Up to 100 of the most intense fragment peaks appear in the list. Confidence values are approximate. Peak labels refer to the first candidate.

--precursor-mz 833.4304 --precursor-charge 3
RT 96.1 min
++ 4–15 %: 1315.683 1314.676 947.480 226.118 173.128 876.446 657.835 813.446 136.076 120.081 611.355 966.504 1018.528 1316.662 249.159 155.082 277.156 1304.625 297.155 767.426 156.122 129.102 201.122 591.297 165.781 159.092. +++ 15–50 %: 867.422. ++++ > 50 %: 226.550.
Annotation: 591.30 is y5; 876.45 is y7; 947.48 is y8; 1018.53 is y9; 1314.68 is y13; 657.84 is y13 2+; 201.12 is b2; 129.10 is y1-H2O; 867.42 is b9-H2O; 173.13 is a2; 226.12 is int PGA; 297.16 is int PGAA; 159.09 is immonium W; 1315.68 is y13 isotope
Sequence: SIPGTDLNSVTVPGAAAAWVDTVEK [90%]
Monoisotopic mass: 2497.2700 Da
Error: -0.3 ppm
Share of listed intensity explained: 41%
Cleavages seen: 6 of 24
Protein: Gamma-glutamyltranspeptidase (FOMPIDRAFT_98772, S8EFW9)
Position in protein: 117-141
Precursor neutral mass: 2497.269 Da

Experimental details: organism=Fomitopsis pinicola. Digested with trypsin. Source instrument: Orbitrap Exploris 480.